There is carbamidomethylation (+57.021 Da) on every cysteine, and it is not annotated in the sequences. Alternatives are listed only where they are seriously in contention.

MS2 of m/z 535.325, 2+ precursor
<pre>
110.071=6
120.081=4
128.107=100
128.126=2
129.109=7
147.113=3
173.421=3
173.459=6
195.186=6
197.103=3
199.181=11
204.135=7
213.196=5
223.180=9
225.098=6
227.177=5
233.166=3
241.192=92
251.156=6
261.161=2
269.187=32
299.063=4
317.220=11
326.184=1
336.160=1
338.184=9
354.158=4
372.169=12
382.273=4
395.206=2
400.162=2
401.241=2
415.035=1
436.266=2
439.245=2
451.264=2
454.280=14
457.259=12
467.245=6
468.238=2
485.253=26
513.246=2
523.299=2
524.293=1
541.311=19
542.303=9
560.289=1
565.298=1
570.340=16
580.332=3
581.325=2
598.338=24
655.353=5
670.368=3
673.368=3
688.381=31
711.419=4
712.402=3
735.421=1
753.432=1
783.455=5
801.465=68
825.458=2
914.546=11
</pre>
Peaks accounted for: y1+ at 147.113, y2+ at 204.135, y3+ at 317.220, y4+ at 454.280, y5+ at 541.311, y6+ at 688.381, y7+ at 801.465, y8+ at 914.546, b2+ at 269.187, b3+ at 382.273, b6+ at 753.432, y4-H2O+ at 436.266, y5-H2O+ at 523.299, y6-H2O+ at 670.368, y7-H2O+ at 783.455, b6-H2O+ at 735.421, a1+ at 128.107, a2+ at 241.192, int(SH-CO) at 197.103, int(IL-CO) at 199.181, int(SH) at 225.098, int(IL) at 227.177, int(LF-CO) at 233.166, int(LF) at 261.161, int(SHL) at 338.184, int(FSH-H2O) at 354.158, int(FSH) at 372.169, int(SHLG) at 395.206, int(LFSH) at 485.253, Imm-H at 110.071, Imm-F at 120.081, a1+ M+1 at 129.109
Top hit: [Acetyl]-LILFSHLGK (fairly high)
Chemical formula: C52H84N12O12
Backbone bonds with an ion: 8 of 8
Source protein: Phosphoglycerate kinase (pgk, Q8RFN7)
Location: 53-61
Taxon: Fusobacterium nucleatum
Precursor neutral mass: 1068.635 Da
Order not fixed by the main ion series: none

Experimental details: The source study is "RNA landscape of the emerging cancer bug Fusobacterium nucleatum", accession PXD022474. Taxonomy: Fusobacterium nucleatum subsp. nucleatum ATCC 23726. Protein cleavage by trypsin. Instrument = Orbitrap Fusion; fragmentation = HCD.